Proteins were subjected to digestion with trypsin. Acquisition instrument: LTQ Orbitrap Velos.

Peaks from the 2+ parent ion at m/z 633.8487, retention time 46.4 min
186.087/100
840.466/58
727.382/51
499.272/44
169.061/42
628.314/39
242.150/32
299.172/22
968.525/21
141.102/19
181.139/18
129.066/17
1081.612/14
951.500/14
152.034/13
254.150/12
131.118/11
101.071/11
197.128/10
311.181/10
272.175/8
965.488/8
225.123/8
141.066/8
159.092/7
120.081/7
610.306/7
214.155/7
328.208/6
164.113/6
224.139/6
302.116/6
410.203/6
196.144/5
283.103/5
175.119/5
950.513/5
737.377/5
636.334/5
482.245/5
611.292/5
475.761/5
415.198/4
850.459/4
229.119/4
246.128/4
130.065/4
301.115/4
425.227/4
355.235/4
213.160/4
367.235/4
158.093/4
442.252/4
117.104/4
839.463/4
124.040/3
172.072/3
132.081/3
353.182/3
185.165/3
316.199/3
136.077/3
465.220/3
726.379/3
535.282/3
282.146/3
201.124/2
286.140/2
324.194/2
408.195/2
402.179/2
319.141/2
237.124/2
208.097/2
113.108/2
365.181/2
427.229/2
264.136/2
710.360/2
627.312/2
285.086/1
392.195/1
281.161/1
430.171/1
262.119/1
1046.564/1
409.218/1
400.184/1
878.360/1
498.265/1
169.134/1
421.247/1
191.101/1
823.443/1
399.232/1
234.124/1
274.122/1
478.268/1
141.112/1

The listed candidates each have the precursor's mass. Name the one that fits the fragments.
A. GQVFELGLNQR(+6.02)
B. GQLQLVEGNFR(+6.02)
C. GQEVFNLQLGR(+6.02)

Candidate B, GQLQLVEGNFR(+6.02). Matched b and y ions stand at 3 for A, 12 for B and 3 for C.

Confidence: 99%
Interpreted peaks: y1 181.139 | y2 328.208 | y3 442.252 | y4 499.272 | y5 628.314 | y6 727.382 | y7 840.466 | y8 968.525 | y9 1081.612 | b2 186.087 | b3 299.172 | b4 427.229 | y1-NH3 164.113 | y2-NH3 311.181 | y3-NH3 425.227 | y4-NH3 482.245 | y5-H2O 610.306 | y5-NH3 611.292 | y6-NH3 710.360 | y7-NH3 823.443 | y8-H2O 950.513 | y8-NH3 951.500 | y8-H2O^2+ 475.761 | b2-NH3 169.061 | b3-H2O 281.161 | b3-NH3 282.146 | b4-H2O 409.218 | b4-NH3 410.203 | a2 158.093 | a4 399.232 | int. GN 172.072 | int. LV-CO 185.165 | int. VE-CO 201.124 | int. LV 213.160 | int. QL-CO 214.155 | int. VE 229.119 | int. NF-CO 234.124 | int. QL 242.150 | int. NF 262.119 | int. EGN-H2O 283.103 | int. VEG 286.140 | int. EGN 301.115 | int. GNF 319.141 | int. LQL 355.235 | int. VEGN 400.184 | imm Q 101.071 | imm F 120.081